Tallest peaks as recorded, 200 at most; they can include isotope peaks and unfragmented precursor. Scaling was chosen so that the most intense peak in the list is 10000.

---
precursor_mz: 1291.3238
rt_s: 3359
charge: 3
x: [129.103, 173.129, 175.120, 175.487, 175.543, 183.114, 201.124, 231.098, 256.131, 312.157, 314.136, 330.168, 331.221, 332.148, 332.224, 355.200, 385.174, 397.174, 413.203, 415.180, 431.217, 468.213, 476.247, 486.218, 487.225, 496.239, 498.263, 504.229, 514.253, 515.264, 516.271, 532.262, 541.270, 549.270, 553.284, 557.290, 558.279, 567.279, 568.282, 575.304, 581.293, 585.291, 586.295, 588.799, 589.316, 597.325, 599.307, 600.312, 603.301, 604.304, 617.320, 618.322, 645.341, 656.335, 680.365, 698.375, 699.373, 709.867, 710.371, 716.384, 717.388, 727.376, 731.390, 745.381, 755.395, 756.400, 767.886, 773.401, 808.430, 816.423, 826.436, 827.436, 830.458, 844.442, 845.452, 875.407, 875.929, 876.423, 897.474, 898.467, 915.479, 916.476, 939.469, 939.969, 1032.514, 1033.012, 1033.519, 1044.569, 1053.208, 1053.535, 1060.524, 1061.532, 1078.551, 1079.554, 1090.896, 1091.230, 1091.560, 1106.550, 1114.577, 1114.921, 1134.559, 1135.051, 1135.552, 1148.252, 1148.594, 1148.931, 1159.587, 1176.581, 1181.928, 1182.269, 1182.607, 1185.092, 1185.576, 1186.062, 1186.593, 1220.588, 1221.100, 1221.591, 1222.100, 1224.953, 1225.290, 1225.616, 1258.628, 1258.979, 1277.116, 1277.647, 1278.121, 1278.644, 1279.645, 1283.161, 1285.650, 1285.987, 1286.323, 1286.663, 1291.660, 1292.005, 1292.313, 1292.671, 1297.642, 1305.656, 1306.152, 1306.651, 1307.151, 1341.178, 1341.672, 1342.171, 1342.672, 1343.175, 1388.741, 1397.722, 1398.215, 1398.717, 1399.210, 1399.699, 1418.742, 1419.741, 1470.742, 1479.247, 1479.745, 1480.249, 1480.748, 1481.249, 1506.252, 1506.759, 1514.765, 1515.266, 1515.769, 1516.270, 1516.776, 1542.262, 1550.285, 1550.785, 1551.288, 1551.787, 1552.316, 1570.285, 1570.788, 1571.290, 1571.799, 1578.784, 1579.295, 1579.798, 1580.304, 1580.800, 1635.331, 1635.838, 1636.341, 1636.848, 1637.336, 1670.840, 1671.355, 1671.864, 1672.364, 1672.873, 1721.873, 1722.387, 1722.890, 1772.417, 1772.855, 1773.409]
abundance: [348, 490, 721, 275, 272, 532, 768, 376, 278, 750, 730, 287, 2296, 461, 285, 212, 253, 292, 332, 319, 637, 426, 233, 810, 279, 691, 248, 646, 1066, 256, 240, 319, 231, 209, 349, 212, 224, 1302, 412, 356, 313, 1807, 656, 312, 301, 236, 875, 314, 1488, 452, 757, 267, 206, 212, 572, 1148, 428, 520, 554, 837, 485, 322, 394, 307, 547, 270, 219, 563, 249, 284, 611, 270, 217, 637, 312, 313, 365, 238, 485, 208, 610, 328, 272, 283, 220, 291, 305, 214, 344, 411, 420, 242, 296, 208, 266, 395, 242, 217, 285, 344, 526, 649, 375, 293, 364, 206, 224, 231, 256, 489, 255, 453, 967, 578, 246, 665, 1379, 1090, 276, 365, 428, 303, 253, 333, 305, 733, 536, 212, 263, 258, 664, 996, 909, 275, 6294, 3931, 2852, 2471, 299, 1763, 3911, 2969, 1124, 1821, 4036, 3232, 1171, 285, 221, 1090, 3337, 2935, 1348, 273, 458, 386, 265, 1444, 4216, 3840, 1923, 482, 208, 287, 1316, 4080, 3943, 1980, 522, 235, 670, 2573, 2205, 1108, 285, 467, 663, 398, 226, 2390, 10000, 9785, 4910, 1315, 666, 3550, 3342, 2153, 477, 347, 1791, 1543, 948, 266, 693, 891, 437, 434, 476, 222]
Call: VTETTALGAAYLAGLATGFWKSEDEIATMWQLDRR (99%)
PTMs: none
Chemical formula: C173H267N45O54S
Precursor mass error: +6.3 ppm
Bonds covered: 25 of 34
Protein: Glycerol kinase (glpK, Q726H4)
Species: Nitratidesulfovibrio vulgaris
Observed mass: 3870.950 Da
Stretches of unproven order: V1-T2, G18-F19, S22-D24, T28-D33
Marked peaks: 173.129 a2+, 175.120 y1+, 183.114 b2-H2O+, 201.124 b2+, 312.157 b3-H2O+, 314.136 int TET-H2O, 330.168 b3+, 331.221 y2+, 332.148 int TET, 332.224 y2+ 13C, 413.203 b4-H2O+, 431.217 b4+, 514.253 b5-H2O+, 532.262 b5+, 553.284 y8++, 575.304 a6+, 585.291 b6-H2O+, 586.295 b6-H2O+ 13C, 588.799 y9++, 603.301 b6+, 604.304 b6+ 13C, 645.341 y10++, 698.375 b7-H2O+, 699.373 b7-H2O+ 13C, 709.867 y11++, 710.371 y11++ 13C, 716.384 b7+, 717.388 b7+ 13C, 755.395 b8-H2O+, 756.400 b8-H2O+ 13C, 773.401 b8+, 826.436 b9-H2O+, 827.436 b9-H2O+ 13C, 844.442 b9+, 845.452 b9+ 13C, 875.407 y14++, 897.474 b10-H2O+, 915.479 b10+, 916.476 b10+ 13C, 939.469 y15++, 939.969 y15++ 13C, 1032.514 y16++, 1033.012 y16++ 13C, 1033.519 y16++ 13C2, 1060.524 b11-H2O+, 1061.532 b11-H2O+ 13C, 1078.551 b11+, 1079.554 b11+ 13C, 1134.559 y18++, 1135.051 y18++ 13C, 1135.552 y18++ 13C2, 1159.587 y9-NH3+, 1176.581 y9+, 1185.092 y19++, 1220.588 y20++, 1277.116 y21++, 1285.650 precursor-NH3+++, 1285.987 precursor-NH3+++ 13C, 1286.323 precursor-NH3+++ 13C2, 1286.663 precursor-NH3+++ 13C3, 1305.656 y22++, 1306.152 y22++ 13C, 1306.651 y22++ 13C2, 1307.151 y22++ 13C3, 1341.178 y23++, 1341.672 y23++ 13C, 1342.171 y23++ 13C2, 1342.672 y23++ 13C3, 1397.722 y24++, 1398.215 y24++ 13C, 1398.717 y24++ 13C2, 1399.210 y24++ 13C3, 1418.742 y11+, 1419.741 y11+ 13C, 1470.742 y25-NH3++, 1479.247 y25++, 1479.745 y25++ 13C, 1480.249 y25++ 13C2, 1480.748 y25++ 13C3, 1506.252 y26-NH3++, 1506.759 y26-NH3++ 13C, 1514.765 y26++, 1515.266 y26++ 13C, 1515.769 y26++ 13C2, 1516.270 y26++ 13C3, 1550.285 y27++, 1570.285 y28-NH3++, 1570.788 y28-NH3++ 13C, 1571.290 y28-NH3++ 13C2, 1571.799 y28-NH3++ 13C3, 1578.784 y28++, 1635.331 y29++, 1670.840 y30++

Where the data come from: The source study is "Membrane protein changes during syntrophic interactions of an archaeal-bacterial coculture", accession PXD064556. Species listed for the study: Nitratidesulfovibrio vulgaris str. Hildenborough and Methanococcus maripaludis S2. Sample conditions: material: whole cells; medium: CCMA medium, anaerobic, 37 °C; time: stationary phase. Protease: trypsin. Tandem mass spectra were obtained on Orbitrap Exploris 480 by means of HCD fragmentation.